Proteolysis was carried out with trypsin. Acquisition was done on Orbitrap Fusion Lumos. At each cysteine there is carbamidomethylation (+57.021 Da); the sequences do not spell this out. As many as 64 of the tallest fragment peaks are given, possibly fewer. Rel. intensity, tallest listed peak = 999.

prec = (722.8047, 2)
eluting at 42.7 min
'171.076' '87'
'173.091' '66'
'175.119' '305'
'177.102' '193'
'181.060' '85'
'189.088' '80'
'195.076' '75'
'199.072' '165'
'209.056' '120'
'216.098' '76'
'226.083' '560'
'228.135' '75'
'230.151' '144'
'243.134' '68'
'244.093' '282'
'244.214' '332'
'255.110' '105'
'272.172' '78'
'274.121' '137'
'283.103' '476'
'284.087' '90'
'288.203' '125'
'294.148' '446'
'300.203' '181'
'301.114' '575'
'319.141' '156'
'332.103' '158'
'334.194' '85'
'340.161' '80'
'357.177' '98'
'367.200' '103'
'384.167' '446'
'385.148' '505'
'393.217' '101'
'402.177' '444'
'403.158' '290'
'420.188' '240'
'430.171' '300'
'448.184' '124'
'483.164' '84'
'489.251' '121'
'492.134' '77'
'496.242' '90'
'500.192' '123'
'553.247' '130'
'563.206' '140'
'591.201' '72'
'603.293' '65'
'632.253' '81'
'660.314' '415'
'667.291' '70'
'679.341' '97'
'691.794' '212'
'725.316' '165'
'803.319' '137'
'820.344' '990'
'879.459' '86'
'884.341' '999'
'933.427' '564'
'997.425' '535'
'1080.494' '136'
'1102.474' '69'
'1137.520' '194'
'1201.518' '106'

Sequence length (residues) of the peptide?
Residue count: 12.

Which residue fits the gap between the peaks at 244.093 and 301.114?
With a residue mass of 57.021, glycine (G) matches the gap of 57.021.

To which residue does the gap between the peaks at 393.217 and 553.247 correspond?
Peak-to-peak difference 160.030; matches cysteine (C) with carbamidomethylation, residue mass 160.031.

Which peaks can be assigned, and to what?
{"a(2)": 216.098, "b(2)-H2O": 226.083, "y(2)-CH4SO": 230.151, "b(2)": 244.093, "b(3)-H2O": 283.103, "b(3)-NH3": 284.087, "y(2)": 294.148, "b(3)": 301.114, "internal NGF": 319.141, "internal CGN": 332.103, "y(3)": 393.217, "a(4)": 420.188, "b(4)-H2O": 430.171, "b(4)": 448.184, "y(4)-CH4SO": 489.251, "internal CGNC": 492.134, "y(4)": 553.247, "y(5)-CH4SO": 603.293, "y(6)-CH4SO": 660.314, "y(5)": 667.291, "y(7)-CH4SO": 820.344, "y(7)": 884.341, "y(8)-CH4SO": 933.427, "y(8)": 997.425, "y(9)-CH4SO": 1080.494, "y(10)-CH4SO": 1137.520, "y(10)": 1201.518}

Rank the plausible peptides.
ENGFICGNCVM(+15.99)K (0.99)

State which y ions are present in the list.
y2, y3, y4, y5, y7, y8 and y10.

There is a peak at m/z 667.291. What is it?
The peak at m/z 667.291 is y(5): the last 5 residues (NCVMK), charge 1+.